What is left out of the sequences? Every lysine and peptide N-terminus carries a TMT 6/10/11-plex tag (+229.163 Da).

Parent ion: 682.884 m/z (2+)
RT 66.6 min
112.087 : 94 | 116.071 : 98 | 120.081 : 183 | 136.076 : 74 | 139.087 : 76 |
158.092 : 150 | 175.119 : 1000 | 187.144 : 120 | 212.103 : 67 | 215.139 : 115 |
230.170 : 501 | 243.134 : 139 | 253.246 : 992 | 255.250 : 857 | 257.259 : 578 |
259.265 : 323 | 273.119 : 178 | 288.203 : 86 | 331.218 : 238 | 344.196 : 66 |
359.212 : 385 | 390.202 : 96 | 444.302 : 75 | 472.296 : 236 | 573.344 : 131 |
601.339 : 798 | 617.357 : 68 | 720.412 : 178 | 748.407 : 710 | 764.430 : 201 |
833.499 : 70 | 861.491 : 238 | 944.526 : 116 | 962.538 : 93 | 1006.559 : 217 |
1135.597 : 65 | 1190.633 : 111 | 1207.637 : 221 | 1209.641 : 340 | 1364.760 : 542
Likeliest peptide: ELEFLTLDR
Reliability: 0.99
Modified residues: only the fixed ones; Intensity explained: 63%; Bonds covered: 7 of 8; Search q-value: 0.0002; Precursor neutral mass: 1363.753 Da
Ions assigned:
112.087 : 94 <imm(R-NH3)> | 116.071 : 98 <?> | 120.081 : 183 <imm(F)> | 136.076 : 74 <?> | 139.087 : 76 <?> |
158.092 : 150 <y1-NH3+> | 175.119 : 1000 <y1+> | 187.144 : 120 <internal LT-CO> | 212.103 : 67 <?> | 215.139 : 115 <internal LT> |
230.170 : 501 <cleaved tag> | 243.134 : 139 <internal LE> | 253.246 : 992 <?> | 255.250 : 857 <?> | 257.259 : 578 <?> |
259.265 : 323 <?> | 273.119 : 178 <y2-NH3+> | 288.203 : 86 <?> | 331.218 : 238 <a1+> | 344.196 : 66 <?> |
359.212 : 385 <b1+> | 390.202 : 96 <internal LEF> | 444.302 : 75 <a2+> | 472.296 : 236 <b2+> | 573.344 : 131 <a3+> |
601.339 : 798 <b3+> | 617.357 : 68 <y5+> | 720.412 : 178 <a4+> | 748.407 : 710 <b4+> | 764.430 : 201 <y6+> |
833.499 : 70 <a5+> | 861.491 : 238 <b5+> | 944.526 : 116 <b6-H2O+> | 962.538 : 93 <b6+> | 1006.559 : 217 <y8+> |
1135.597 : 65 <?> | 1190.633 : 111 <?> | 1207.637 : 221 <?> | 1209.641 : 340 <?> | 1364.760 : 542 <parent+>

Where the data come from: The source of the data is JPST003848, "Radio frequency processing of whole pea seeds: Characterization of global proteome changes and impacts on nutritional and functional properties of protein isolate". The sample was sourced from Lathyrus oleraceus subsp. oleraceus. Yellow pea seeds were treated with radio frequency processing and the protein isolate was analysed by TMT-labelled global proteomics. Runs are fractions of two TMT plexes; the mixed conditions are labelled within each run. Sample conditions: material: seed protein isolate. Protease used: trypsin. The experiment used Q Exactive as its mass spectrometer.